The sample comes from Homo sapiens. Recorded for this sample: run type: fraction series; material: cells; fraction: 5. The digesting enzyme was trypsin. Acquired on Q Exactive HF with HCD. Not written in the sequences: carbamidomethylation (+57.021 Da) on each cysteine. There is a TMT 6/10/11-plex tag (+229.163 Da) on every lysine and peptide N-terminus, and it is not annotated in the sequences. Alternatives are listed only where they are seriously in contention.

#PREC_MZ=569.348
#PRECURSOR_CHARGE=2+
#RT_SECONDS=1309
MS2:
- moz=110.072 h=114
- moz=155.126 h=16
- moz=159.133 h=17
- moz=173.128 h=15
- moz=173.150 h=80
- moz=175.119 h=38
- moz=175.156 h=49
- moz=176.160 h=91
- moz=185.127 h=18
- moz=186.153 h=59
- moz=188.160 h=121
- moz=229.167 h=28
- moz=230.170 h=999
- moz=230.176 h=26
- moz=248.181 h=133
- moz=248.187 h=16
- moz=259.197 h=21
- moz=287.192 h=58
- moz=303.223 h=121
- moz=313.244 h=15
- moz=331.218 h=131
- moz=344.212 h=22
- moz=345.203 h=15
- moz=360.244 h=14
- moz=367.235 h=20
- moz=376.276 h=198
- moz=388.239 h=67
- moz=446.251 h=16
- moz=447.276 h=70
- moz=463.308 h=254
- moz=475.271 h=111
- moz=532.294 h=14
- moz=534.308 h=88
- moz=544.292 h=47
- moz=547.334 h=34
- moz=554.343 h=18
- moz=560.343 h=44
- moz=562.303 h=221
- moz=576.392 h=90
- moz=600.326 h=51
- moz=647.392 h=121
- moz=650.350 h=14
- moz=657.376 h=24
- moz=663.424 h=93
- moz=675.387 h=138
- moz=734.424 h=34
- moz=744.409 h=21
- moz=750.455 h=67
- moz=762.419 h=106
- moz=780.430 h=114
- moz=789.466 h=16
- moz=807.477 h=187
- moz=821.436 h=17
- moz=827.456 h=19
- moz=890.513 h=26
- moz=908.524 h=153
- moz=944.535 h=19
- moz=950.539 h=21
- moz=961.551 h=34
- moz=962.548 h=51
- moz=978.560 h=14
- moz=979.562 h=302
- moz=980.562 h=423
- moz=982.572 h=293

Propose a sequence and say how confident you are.
TGSSLSK
Estimated probability: 99%

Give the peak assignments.
y1: 376.276
y2: 463.308
y3: 576.392
y4: 663.424
y5: 750.455
y6: 807.477
b1: 331.218
b2: 388.239
b3: 475.271
b4: 562.303
b5: 675.387
b6: 762.419
y6-H2O: 789.466
b4-H2O: 544.292
b5-H2O: 657.376
b6-H2O: 744.409
a1: 303.223
a2: 360.244
a3: 447.276
a4: 534.308
a5: 647.392
a6: 734.424
precursor-H2O^2: 560.343
intact tag: 230.170

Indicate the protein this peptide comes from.
Sucrase-isomaltase, intestinal (SI, P14410), residues 964 to 970.

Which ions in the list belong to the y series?
y1, y2, y3, y4, y5 and y6.

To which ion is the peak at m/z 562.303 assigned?
m/z 562.303: b4, the first 4 residues (TGSS), charge 1+.